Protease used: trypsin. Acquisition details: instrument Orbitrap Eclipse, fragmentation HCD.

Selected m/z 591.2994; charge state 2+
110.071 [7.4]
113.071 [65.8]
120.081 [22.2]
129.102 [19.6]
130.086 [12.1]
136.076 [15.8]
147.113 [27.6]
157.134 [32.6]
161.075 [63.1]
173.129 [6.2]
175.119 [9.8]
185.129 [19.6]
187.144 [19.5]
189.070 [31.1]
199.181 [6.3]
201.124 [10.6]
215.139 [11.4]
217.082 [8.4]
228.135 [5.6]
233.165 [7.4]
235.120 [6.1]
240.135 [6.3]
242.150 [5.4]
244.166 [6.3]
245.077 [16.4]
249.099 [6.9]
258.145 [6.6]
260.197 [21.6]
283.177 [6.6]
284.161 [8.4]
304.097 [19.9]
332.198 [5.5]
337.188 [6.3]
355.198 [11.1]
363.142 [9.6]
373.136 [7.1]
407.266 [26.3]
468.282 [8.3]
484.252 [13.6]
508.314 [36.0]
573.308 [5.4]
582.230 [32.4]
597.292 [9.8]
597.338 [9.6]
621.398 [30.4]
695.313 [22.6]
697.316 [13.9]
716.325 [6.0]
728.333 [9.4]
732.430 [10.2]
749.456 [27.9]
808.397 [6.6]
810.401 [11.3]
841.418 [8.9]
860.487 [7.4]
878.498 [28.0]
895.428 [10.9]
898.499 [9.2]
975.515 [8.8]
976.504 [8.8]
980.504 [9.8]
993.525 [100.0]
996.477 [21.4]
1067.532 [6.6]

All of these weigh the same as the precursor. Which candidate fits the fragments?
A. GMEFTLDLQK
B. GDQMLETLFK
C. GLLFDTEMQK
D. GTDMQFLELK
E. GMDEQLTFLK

(E)

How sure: confident, 99%
Marked peaks:
* 120.081 = F immonium
* 129.102 = y1-H2O
* 130.086 = y1-NH3
* 147.113 = y1
* 161.075 = a2
* 187.144 = int(LT-CO)
* 189.070 = b2
* 215.139 = int(LT)
* 217.082 = int(DE-CO)
* 242.150 = int(QL)
* 245.077 = int(DE)
* 260.197 = y2
* 304.097 = b3
* 373.136 = int(DEQ)
* 407.266 = y3
* 508.314 = y4
* 621.398 = y5
* 732.430 = y6-NH3
* 749.456 = y6
* 860.487 = y7-H2O
* 878.498 = y7
* 975.515 = y8-H2O
* 976.504 = y8-NH3
* 993.525 = y8